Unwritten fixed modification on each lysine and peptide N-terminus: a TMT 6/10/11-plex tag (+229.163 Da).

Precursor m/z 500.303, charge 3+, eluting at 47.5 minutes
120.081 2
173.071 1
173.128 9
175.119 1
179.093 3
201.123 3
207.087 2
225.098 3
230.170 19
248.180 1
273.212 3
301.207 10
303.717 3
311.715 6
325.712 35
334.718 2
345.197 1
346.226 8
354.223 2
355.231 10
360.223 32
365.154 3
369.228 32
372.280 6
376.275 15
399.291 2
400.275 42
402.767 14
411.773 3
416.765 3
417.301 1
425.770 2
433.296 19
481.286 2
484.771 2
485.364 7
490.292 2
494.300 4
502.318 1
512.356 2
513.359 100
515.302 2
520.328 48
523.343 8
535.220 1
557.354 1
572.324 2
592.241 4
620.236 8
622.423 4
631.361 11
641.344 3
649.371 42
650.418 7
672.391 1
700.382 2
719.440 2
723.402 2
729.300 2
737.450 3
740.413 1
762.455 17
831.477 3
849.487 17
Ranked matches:
* AVLHSLESGK (confidence 99%)
Mods: only the fixed ones; Molecular formula: C61[13C]8H117N15[15N]2O19; Intensity explained: 83%; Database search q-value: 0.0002; Precursor neutral mass: 1497.887 Da; Stretches of unproven order: none
Annotation:
173.128 → internal SL-CO
201.123 → internal SL
207.087 → internal HS-H2O
225.098 → internal HS
230.170 → whole tag
273.212 → a1+
301.207 → b1+
325.712 → b4++
360.223 → b5-H2O++
369.228 → b5++
372.280 → a2+
376.275 → y1+
400.275 → b2+
416.765 → b6-H2O++
425.770 → b6++
433.296 → y2+
481.286 → b7-H2O++
484.771 → y7-H2O++
485.364 → a3+
490.292 → b7++
494.300 → prec-H2O+++
502.318 → y3-H2O+
513.359 → b3+
520.328 → y3+
622.423 → a4+
631.361 → y4-H2O+
649.371 → y4+
650.418 → b4+
719.440 → b5-H2O+
737.450 → b5+
762.455 → y5+
831.477 → y6-H2O+
849.487 → y6+

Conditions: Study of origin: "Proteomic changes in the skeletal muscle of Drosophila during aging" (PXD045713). The specimen is from Drosophila melanogaster. Peptides were produced with trypsin as the protease. Note that the data were acquired on Orbitrap Fusion with HCD fragmentation.